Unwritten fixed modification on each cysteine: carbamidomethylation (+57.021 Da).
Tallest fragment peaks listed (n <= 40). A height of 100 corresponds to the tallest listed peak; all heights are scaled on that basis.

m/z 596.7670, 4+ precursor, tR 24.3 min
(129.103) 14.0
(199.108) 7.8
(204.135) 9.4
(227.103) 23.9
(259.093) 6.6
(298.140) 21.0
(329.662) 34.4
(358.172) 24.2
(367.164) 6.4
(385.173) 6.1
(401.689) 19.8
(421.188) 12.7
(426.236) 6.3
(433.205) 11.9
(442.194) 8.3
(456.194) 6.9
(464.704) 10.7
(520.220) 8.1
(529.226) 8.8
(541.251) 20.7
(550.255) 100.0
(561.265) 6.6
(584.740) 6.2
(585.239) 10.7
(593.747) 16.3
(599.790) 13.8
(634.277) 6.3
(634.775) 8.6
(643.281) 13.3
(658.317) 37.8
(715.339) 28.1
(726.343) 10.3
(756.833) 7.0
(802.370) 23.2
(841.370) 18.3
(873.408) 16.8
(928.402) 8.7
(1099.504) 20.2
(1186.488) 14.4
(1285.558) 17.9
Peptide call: KPAEEGNDSEEVPEASGPQNDGK 0.99
Elemental formula: C96H150N28O43
Calculated monoisotopic mass: 2383.0412 Da
Matched intensity: 98%
Cleavages seen: 14 of 22
Precursor neutral mass: 2383.039 Da
Residues whose order the peaks leave open: K1-E4, E5-N7, P13-E14, N20-D21, G22-K23
Peak labels:
204.135: y2+
433.205: y4+
561.265: y5+
658.317: y6+
329.662: y6++
715.339: y7+
358.172: y7++
802.370: y8+
401.689: y8++
873.408: y9+
1099.504: y11+
550.255: y11++
599.790: y12++
426.236: b4+
726.343: b7+
841.370: b8+
421.188: b8++
928.402: b9+
464.704: b9++
529.226: b10++
1186.488: b11+
593.747: b11++
1285.558: b12+
643.281: b12++
129.103: y1-H2O+
541.251: y11-H2O++
298.140: b6-NH3++
456.194: b9-NH3++
520.220: b10-H2O++
584.740: b11-H2O++
585.239: b11-NH3++
634.277: b12-H2O++
634.775: b12-NH3++
199.108: int(PE-CO)
227.103: int(PE)
259.093: int(EE)
385.173: int(PEAS)
442.194: int(PEASG)

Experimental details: Derived from Homo sapiens. The proteins were cleaved with trypsin. Fragmentation by HCD.